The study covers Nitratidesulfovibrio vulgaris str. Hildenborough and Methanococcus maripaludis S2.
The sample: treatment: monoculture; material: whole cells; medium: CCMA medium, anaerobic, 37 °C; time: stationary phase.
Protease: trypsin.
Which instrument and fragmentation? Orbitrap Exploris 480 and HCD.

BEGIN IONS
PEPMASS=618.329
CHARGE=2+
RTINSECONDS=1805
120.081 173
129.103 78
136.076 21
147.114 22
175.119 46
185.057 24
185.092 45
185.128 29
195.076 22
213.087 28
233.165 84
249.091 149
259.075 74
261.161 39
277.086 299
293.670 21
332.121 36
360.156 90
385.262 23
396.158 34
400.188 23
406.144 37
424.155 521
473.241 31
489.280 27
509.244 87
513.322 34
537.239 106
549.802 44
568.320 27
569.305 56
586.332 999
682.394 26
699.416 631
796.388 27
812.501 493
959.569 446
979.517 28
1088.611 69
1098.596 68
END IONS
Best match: M(+15.99)EFILPSNIR
Reliability: very strong
Chemical formula: C55H90N14O16S
Monoisotopic mass: 1234.6380 Da
Explained intensity: 91%
Taxon: Methanococcus maripaludis
Precursor neutral mass: 1234.643 Da
Order not shown by the fragments: S7-I9
Matched peaks:
586.332 → y5
699.416 → y6
424.155 → b3
812.501 → y7
959.569 → y8
277.086 → b2
120.081 → F immonium
249.091 → a2
537.239 → b4
360.156 → b3-64
509.244 → a4
233.165 → FI-28 internal
259.075 → b2-18
1088.611 → y9
569.305 → y5-17
175.119 → y1
185.092 → PS internal
261.161 → FI internal
406.144 → b3-18
396.158 → a3
473.241 → b4-64
213.087 → b2-64
489.280 → y4
568.320 → y5-18
682.394 → y6-17
293.670 → y5(2+)